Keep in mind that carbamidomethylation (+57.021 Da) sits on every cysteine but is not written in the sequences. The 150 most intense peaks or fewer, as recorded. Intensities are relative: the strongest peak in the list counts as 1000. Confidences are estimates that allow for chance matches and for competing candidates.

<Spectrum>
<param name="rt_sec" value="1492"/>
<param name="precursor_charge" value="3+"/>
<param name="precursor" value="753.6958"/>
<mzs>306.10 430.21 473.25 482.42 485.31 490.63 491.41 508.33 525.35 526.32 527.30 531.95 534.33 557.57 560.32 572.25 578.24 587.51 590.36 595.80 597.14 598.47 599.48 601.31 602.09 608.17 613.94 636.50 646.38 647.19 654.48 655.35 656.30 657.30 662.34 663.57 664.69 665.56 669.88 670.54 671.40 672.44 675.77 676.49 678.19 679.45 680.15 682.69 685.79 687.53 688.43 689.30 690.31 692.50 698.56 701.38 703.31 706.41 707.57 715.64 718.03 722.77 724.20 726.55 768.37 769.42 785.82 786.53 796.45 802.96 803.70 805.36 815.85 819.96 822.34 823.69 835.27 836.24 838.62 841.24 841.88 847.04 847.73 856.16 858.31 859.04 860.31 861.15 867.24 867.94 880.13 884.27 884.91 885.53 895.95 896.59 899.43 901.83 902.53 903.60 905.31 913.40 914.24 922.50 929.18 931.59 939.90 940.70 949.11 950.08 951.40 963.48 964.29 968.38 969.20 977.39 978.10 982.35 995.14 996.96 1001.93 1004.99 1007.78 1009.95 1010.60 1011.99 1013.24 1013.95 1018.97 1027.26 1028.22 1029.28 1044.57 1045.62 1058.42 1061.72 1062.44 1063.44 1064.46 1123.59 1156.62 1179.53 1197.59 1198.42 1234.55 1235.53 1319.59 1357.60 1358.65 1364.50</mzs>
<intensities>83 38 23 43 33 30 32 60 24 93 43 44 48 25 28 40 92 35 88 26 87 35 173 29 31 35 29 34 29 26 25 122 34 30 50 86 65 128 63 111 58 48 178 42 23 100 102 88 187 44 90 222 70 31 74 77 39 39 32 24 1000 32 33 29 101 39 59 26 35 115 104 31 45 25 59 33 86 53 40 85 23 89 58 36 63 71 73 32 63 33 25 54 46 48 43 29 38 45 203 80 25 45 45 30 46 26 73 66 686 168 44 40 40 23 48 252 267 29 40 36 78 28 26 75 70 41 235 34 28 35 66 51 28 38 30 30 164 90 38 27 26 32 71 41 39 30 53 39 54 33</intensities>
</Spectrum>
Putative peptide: SFKYEIKEGDCPVQSGKTW 99%
PTMs: only the fixed ones | Formula: C101H151N25O32S | Theoretical neutral mass: 2258.0678 Da | Matched intensity: 39% | Backbone bonds with an ion: 14 of 18 | Source protein: Kininogen-1 (KNG1, P01042) | Location: 73-91 | Protein's organism: Homo sapiens | Stretches of unproven order: S1-F2, G9-D10, S15-K17
Ions assigned:
m/z 949.11: y16²⁺
m/z 977.39: b17²⁺
m/z 1013.24: y17²⁺
m/z 689.30: y6-NH3
m/z 902.53: y8
m/z 685.79: b18³⁺
m/z 675.77: y17³⁺
m/z 599.48: b10²⁺
m/z 1062.44: y9
m/z 655.35: b5
m/z 802.96: y14²⁺
m/z 670.54: b11-H2O²⁺
m/z 768.37: b6
m/z 679.45: b11²⁺
m/z 526.32: b4
m/z 578.24: y5
m/z 1063.44: y9+i
m/z 688.43: y6-H2O
m/z 590.36: b10-H2O²⁺ or b15³⁺
m/z 682.69: y12²⁺
m/z 841.24: b14²⁺
m/z 306.10: y2
m/z 903.60: y8+i
m/z 1197.59: b10
m/z 690.31: y6-NH3+i
m/z 527.30: b4+i
m/z 1198.42: b10+i
m/z 1234.55: y11
m/z 1357.60: b11
m/z 706.41: y6
m/z 769.42: b6+i
m/z 656.30: b5+i
m/z 805.36: y7
m/z 1235.53: y11+i
m/z 896.59: b7

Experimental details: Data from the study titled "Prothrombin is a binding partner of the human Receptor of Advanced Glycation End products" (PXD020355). This one is from Homo sapiens. Conditions of this sample: material: plasma; extract: pull-down eluate, SDS-PAGE gel band, trypsin and chymotrypsin in-gel digest; fraction: gel spot 38. The digest was prepared with chymotrypsin. For these measurements the instrument was LTQ Orbitrap and fragmentation was done by CID. Low-resolution MS/MS; allow 0.5 m/z on fragment masses.